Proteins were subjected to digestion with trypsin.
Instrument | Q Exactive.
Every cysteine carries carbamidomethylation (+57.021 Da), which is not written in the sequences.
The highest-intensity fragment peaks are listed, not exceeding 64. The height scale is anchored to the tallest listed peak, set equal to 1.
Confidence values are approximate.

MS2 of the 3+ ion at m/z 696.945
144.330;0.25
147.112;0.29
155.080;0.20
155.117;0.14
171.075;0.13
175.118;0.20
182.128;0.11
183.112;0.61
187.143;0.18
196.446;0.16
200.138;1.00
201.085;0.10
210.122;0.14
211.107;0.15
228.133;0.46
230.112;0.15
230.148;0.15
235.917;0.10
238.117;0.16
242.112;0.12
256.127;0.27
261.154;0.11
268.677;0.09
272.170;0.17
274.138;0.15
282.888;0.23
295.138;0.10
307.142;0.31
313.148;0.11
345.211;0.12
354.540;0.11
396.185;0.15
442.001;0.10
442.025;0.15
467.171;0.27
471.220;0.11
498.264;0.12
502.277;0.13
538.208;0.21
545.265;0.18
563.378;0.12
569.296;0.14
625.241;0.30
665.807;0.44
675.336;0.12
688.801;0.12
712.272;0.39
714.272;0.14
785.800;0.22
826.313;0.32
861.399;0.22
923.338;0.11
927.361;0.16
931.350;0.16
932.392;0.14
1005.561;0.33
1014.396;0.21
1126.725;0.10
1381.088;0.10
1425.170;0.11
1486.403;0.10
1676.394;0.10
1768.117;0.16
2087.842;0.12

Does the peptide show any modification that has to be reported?
None to report.

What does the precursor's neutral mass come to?
Neutral mass: 2087.813 Da; formula: (m/z − 1.00728) × 3.

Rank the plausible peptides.
QVPGSATGGCCSTNSSACCK - near certain

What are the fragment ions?
200.138 is a2, 228.133 is b2, 712.272 is y6, 826.313 is y7, 307.142 is y2, 625.241 is y5, 147.112 is y1, 467.171 is y3, 1014.396 is y9, 538.208 is y4, 931.350 is y18 2+, 927.361 is y8, 211.107 is b2-NH3, 230.112 is int(ATG), 210.122 is b2-H2O, 242.112 is int(PGS), 471.220 is int(PGSATG), 313.148 is int(PGSA)

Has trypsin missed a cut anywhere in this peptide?
None.

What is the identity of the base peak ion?
The ion observed at m/z 200.138 is a2. It represents the first 2 residues (QV), charge 1+, minus CO.

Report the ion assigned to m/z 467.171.
The peak at m/z 467.171 is y3: the last 3 residues (CCK), charge 1+.

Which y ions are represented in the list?
y1, y2, y3, y4, y5, y6, y7, y8, y9 and y18.